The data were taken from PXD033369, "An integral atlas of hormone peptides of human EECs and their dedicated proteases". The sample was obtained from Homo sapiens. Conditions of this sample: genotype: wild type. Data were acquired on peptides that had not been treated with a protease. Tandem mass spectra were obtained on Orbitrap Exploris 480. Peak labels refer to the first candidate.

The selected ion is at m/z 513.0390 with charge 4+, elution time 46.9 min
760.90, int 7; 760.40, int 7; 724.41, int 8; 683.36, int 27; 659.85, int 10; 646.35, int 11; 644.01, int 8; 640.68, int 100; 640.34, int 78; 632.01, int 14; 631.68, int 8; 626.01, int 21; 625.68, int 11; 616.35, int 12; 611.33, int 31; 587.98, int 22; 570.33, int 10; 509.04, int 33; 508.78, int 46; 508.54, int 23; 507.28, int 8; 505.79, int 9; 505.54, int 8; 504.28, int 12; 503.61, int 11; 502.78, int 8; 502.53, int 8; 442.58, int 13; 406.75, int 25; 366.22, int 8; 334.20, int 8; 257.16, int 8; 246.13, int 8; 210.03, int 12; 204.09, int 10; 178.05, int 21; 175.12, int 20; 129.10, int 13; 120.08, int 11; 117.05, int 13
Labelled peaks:
F immonium	120.08
y1+	175.12
y4++	257.16
y6++	334.20
b6++	366.22
b11+++	442.58
b9-H2O++	502.78
y9-NH3++	505.79
parent-H2O++++	508.54
parent-NH3++++	508.78
parent-NH3++++ isotope	509.04
y5+	570.33
b16+++	587.98
b17+++	625.68
b17+++ isotope	626.01
y12++	659.85
b12-NH3++	683.36
y7+	724.41
b14-NH3++	760.40
b14-NH3++ isotope	760.90
Rank 1: LSFRARAYGFRGPGPQLR - 0.90
Modifications: none
Formula: C93H145N31O22
Bond coverage: 7 of 17
Protein match: Chromogranin-A (CHGA, P10645)
Observed mass: 2048.127 Da
Residues the ladder does not order: L1-R6, A7-R11, P15-Q16